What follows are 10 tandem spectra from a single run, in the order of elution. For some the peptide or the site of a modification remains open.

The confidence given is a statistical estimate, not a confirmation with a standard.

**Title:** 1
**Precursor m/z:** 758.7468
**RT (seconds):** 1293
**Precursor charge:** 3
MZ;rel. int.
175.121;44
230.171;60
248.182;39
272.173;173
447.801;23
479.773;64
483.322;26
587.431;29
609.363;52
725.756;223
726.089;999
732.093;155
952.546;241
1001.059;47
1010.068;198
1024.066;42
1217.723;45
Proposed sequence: [TMT6plex]-K[TMT6plex]HGLAHDEMK[TMT6plex]S[Phospho]PR picked at isotope +1 [confident]
Chemical formula: C87[13C]12H165N25[15N]3O28PS
Calculated monoisotopic mass: 2272.2120 Da
Explained intensity: 80%
Explained peaks: 175.121 (y1), 272.173 (y2), 587.431 (b1), 447.801 (b4^2), 483.322 (b5^2), 1217.723 (b7), 609.363 (b7^2), 479.773 (y6-H3PO4^2), 952.546 (b11-H3PO4^2), 725.756 (precursor-H3PO4^3), 230.171 (tag ion), 726.089 (precursor-H3PO4^3 13C)

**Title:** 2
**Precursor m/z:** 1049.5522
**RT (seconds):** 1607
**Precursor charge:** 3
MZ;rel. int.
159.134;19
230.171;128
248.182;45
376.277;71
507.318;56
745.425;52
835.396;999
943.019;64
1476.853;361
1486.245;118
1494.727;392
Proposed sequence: [TMT6plex]-LK[TMT6plex]EQSIFGDHRDEEEETHMK[TMT6plex] picked at isotope +1 [probable]
Chemical formula: C127[13C]12H220N33[15N]3O44S
Calculated monoisotopic mass: 3144.6118 Da
Explained intensity: 75%
Explained peaks: 376.277 (y1), 507.318 (y2), 745.425 (y4), 835.396 (y11^2), 1476.853 (b9), 943.019 (b12^2), 230.171 (tag ion)

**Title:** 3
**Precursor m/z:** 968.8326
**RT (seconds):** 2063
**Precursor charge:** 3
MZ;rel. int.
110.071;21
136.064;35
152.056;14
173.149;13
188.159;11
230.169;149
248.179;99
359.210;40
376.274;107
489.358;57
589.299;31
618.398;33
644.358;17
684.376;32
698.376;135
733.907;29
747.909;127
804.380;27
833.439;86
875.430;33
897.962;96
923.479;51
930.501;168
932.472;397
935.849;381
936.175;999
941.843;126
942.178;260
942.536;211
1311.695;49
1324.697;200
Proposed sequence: [TMT6plex]-ETENTAYK[TMT6plex]VGNES[Phospho]PVQELK[TMT6plex] picked at isotope +1 [probable]
Chemical formula: C115[13C]12H207N27[15N]3O44P
Calculated monoisotopic mass: 2902.4934 Da
Explained intensity: 67%
Explained peaks: 376.274 (y1), 489.358 (y2), 618.398 (y3), 359.210 (b1), 589.299 (b3), 875.430 (b6), 698.376 (b8^2), 747.909 (b9^2), 833.439 (b11^2), 897.962 (b12^2), 1311.695 (y10-H3PO4), 932.472 (b13-H3PO4^2), 935.849 (precursor-H3PO4^3), 230.169 (tag ion), 936.175 (precursor-H3PO4^3 13C)

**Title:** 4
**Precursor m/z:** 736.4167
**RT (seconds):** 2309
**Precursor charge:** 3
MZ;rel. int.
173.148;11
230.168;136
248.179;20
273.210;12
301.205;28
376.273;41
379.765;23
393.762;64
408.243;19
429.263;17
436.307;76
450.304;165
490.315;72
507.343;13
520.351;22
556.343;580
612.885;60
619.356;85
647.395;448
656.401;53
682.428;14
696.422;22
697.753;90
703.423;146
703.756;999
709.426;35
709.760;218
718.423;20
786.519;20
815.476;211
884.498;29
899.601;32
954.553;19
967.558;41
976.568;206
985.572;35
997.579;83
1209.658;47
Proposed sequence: [TMT6plex]-AQK[TMT6plex]LPDLS[Phospho]PVENK[TMT6plex] picked at isotope +1 [confident]
Chemical formula: C87[13C]12H168N20[15N]3O30P
Calculated monoisotopic mass: 2205.2379 Da
Explained intensity: 79%
Explained peaks: 376.273 (y1), 490.315 (y2), 619.356 (y3), 718.423 (y4), 815.476 (y5), 408.243 (y5^2), 301.205 (b1), 429.263 (b2), 786.519 (b3), 393.762 (b3^2), 899.601 (b4), 450.304 (b4^2), 556.343 (b6^2), 612.885 (b7^2), 884.498 (y6-H3PO4), 997.579 (y7-H3PO4), 1209.658 (y9-H3PO4), 647.395 (b8-H3PO4^2), 273.210 (a1), 703.423 (precursor-H3PO4^3), 230.168 (tag ion), 703.756 (precursor-H3PO4^3 13C)

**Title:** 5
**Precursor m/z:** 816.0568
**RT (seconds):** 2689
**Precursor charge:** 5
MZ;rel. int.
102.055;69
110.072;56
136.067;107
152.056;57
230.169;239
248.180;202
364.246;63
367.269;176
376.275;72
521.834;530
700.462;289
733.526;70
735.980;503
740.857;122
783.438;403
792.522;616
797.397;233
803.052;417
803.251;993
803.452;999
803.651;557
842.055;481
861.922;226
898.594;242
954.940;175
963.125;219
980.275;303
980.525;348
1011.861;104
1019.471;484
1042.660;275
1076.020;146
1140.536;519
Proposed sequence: [TMT6plex]-AMDEM[Oxidation]NGK[TMT6plex]EIEGEEIEIVLAK[TMT6plex]PPDK[TMT6plex]K[TMT6plex] picked at isotope +1 [possible]; alternatively [TMT6plex]-AM[Oxidation]DEMNGK[TMT6plex]EIEGEEIEIVLAK[TMT6plex]PPDK[TMT6plex]K[TMT6plex] picked at isotope +1 [possible]
The fragments leave the site open.
Explained peaks for the first candidate: 376.275 (y1), 733.526 (y2), 367.269 (y2^2), 1042.660 (y5), 521.834 (y5^2), 700.462 (y6^2), 735.980 (y7^2), 792.522 (y8^2), 842.055 (y9^2), 898.594 (y10^2), 963.125 (y11^2), 740.857 (b9^2), 797.397 (b10^2), 861.922 (b11^2), 1019.471 (b14^2), 1076.020 (b15^2), 1140.536 (b16^2), 1011.861 (b21^3), 803.052 (precursor-CH4SO^5), 102.055 (E immonium), 230.169 (tag ion), 803.251 (precursor-CH4SO^5 13C), 803.452 (precursor-CH4SO^5 13C2), 803.651 (precursor-CH4SO^5 13C3)

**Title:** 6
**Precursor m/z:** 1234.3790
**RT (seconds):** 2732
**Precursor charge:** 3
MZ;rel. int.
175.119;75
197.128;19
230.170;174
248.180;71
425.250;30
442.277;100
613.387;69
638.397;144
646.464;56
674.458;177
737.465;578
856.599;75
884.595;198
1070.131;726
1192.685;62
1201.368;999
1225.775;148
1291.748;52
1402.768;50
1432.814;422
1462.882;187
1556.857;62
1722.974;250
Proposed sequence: [TMT6plex]-SK[TMT6plex]PIPIMPAS[Phospho]PQK[TMT6plex]GHAVNLLDVPVPVAR picked at isotope +2 [probable]
Chemical formula: C157[13C]12H284N40[15N]3O44PS
Calculated monoisotopic mass: 3698.1079 Da
Explained intensity: 58%
Explained peaks: 175.119 (y1), 442.277 (y4), 638.397 (y6), 737.465 (y7), 1070.131 (y18^2), 674.458 (b2), 884.595 (b4), 1225.775 (b7), 613.387 (b7^2), 425.250 (y4-NH3), 1462.882 (b10-H3PO4), 646.464 (a2), 856.599 (a4), 197.128 (internal-VP), 230.170 (tag ion)

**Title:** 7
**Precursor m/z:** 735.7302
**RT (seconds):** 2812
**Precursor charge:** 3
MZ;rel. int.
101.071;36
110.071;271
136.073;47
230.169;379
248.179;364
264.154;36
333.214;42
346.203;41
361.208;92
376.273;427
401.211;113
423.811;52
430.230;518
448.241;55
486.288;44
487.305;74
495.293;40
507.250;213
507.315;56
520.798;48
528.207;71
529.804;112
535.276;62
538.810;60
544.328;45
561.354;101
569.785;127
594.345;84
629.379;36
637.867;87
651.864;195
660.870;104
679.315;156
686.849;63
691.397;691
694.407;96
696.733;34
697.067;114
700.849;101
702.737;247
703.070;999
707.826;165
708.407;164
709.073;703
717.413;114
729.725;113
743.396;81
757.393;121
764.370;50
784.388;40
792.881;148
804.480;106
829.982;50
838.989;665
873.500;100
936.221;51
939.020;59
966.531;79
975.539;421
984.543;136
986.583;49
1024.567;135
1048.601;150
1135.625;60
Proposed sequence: [TMT6plex]-MS[Phospho]PSK[TMT6plex]SPFLPSMK[TMT6plex] picked at isotope +1 [confident]
Chemical formula: C88[13C]12H166N18[15N]3O27PS2
Calculated monoisotopic mass: 2203.1755 Da
Explained intensity: 57%
Explained peaks: 376.273 (y1), 507.315 (y2), 594.345 (y3), 691.397 (y4), 346.203 (y4^2), 804.480 (y5), 1048.601 (y7), 1135.625 (y8), 838.989 (y11^2), 361.208 (b1), 528.207 (b2), 535.276 (b5^2), 700.849 (b8^2), 757.393 (b9^2), 829.982 (y11-H2O^2), 873.500 (y12-H3PO4^2), 430.230 (b2-H3PO4), 486.288 (b5-H3PO4^2), 529.804 (b6-H3PO4^2), 569.785 (b6-H2O^2), 651.864 (b8-H3PO4^2), 708.407 (b9-H3PO4^2), 333.214 (a1), 702.737 (precursor-H3PO4^3), 729.725 (precursor-NH3^3), 629.379 (internal-PSK[TMT6plex]S), 230.169 (tag ion), 703.070 (precursor-H3PO4^3 13C)

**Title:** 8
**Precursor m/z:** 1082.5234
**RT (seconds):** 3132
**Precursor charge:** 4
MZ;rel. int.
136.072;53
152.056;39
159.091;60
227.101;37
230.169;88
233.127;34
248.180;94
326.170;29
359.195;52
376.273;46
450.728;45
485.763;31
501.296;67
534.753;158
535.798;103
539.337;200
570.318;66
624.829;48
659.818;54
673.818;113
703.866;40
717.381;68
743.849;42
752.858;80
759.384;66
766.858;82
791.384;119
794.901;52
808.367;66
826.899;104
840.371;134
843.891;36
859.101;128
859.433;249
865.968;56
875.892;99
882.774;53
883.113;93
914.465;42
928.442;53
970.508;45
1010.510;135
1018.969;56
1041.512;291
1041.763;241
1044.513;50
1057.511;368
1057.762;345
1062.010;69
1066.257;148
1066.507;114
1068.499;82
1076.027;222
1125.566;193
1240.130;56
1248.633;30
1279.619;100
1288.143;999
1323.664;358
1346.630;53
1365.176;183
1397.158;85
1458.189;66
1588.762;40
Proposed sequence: [TMT6plex]-RDS[Phospho]FIGTPYWM[Oxidation]APEVVMC[Carbamidomethyl]ETSK[TMT6plex]DRPYDYK[TMT6plex] picked at isotope +2 [confident]
Chemical formula: C182[13C]12H294N42[15N]3O58PS3
Calculated monoisotopic mass: 4324.0653 Da
Explained intensity: 70%
Explained peaks: 376.273 (y1), 539.337 (y2), 535.798 (y6^2), 865.968 (y10^2), 1010.510 (y12^2), 1076.027 (y13^2), 1125.566 (y14^2), 1288.143 (y17^2), 859.101 (y17^3), 1323.664 (y18^2), 882.774 (y18^3), 501.296 (b2), 928.442 (b5), 1346.630 (b9), 673.818 (b9^2), 766.858 (b10^2), 840.371 (b11^2), 875.892 (b12^2), 1279.619 (y17-NH3^2), 570.318 (b3-H3PO4), 717.381 (b4-H3PO4), 359.195 (b4-H3PO4^2), 1068.499 (b7-H2O), 534.753 (b7-H2O^2), 624.829 (b9-H3PO4^2), 791.384 (b11-H3PO4^2), 826.899 (b12-H3PO4^2), 1057.511 (precursor-H3PO4^4), 227.101 (internal-PE), 326.170 (internal-PEV), 159.091 (W immonium), 230.169 (tag ion), 859.433 (y17^3 13C), 883.113 (y18^3 13C), 1057.762 (precursor-H3PO4^4 13C)

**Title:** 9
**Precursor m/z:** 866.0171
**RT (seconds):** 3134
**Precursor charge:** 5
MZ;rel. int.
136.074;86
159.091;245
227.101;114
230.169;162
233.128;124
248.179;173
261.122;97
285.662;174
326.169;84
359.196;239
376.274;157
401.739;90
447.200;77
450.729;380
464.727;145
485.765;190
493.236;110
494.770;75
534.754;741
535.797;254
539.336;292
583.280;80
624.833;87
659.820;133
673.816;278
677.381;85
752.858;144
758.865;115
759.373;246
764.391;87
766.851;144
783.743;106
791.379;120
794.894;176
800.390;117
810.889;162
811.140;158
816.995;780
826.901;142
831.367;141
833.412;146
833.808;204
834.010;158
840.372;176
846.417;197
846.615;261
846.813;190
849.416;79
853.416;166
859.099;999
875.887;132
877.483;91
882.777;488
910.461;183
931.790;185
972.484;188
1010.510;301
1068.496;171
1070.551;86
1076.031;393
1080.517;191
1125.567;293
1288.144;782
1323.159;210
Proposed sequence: [TMT6plex]-RDS[Phospho]FIGTPYWM[Oxidation]APEVVMC[Carbamidomethyl]ETSK[TMT6plex]DRPYDYK[TMT6plex] picked at isotope +1 [confident]
Chemical formula: C182[13C]12H294N42[15N]3O58PS3
Calculated monoisotopic mass: 4324.0653 Da
Explained intensity: 61%
Explained peaks: 376.274 (y1), 539.336 (y2), 535.797 (y6^2), 1010.510 (y12^2), 1076.031 (y13^2), 1125.567 (y14^2), 1288.144 (y17^2), 859.099 (y17^3), 882.777 (y18^3), 931.790 (y19^3), 1080.517 (y22^3), 464.727 (b5^2), 493.236 (b6^2), 673.816 (b9^2), 766.851 (b10^2), 840.372 (b11^2), 875.887 (b12^2), 285.662 (b3-H3PO4^2), 359.196 (b4-H3PO4^2), 1068.496 (b7-H2O), 494.770 (b7-H3PO4^2), 534.754 (b7-H2O^2), 583.280 (b8-H2O^2), 624.833 (b9-H3PO4^2), 791.379 (b11-H3PO4^2), 831.367 (b11-H2O^2), 826.901 (b12-H3PO4^2), 227.101 (internal-PE), 233.128 (internal-PY-CO), 261.122 (internal-PY), 326.169 (internal-PEV), 447.200 (internal-PYW), 136.074 (Y immonium), 159.091 (W immonium), 230.169 (tag ion)

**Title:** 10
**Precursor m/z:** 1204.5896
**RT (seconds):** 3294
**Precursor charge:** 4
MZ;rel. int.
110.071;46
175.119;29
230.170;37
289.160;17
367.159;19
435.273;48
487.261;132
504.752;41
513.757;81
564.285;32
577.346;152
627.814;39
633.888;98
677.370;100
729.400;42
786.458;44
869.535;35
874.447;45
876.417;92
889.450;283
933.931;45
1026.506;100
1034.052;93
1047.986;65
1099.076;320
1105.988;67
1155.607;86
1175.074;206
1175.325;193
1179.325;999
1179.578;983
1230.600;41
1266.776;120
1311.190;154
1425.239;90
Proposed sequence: [TMT6plex]-TGEK[TMT6plex]PNGSVEPERELDLPVDLDDIS[Phospho]EADLDHPDLFQNR picked at isotope +2 [probable]
Chemical formula: C198[13C]8H325N52[15N]2O76P
Calculated monoisotopic mass: 4812.3173 Da
Explained intensity: 54%
Explained peaks: 175.119 (y1), 289.160 (y2), 564.285 (y4), 677.370 (y5), 889.450 (y7), 1026.506 (y8), 513.757 (y8^2), 627.814 (y10^2), 729.400 (b10^2), 1099.076 (b16^2), 1155.607 (b17^2), 1311.190 (b20^2), 1425.239 (b22^2), 504.752 (y8-H2O^2), 876.417 (y15-H3PO4^2), 933.931 (y16-H3PO4^2), 1047.986 (y18-H3PO4^2), 1179.578 (precursor-H3PO4^4), 110.071 (H immonium), 230.170 (tag ion)

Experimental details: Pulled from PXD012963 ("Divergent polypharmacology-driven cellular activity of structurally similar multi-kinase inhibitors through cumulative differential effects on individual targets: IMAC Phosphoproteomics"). The sample was sourced from Homo sapiens. Sample details: strain: NCI-H1155; material: cells; health: lung cancer cell line; dose: 1 µM; time: 3 h; extract: IMAC phosphopeptide enrichment; tmt channels: DMSO vehicle, foretinib, cabozantinib (duplicates each). Enzymatic digestion was performed using trypsin. MS instrument: Q Exactive.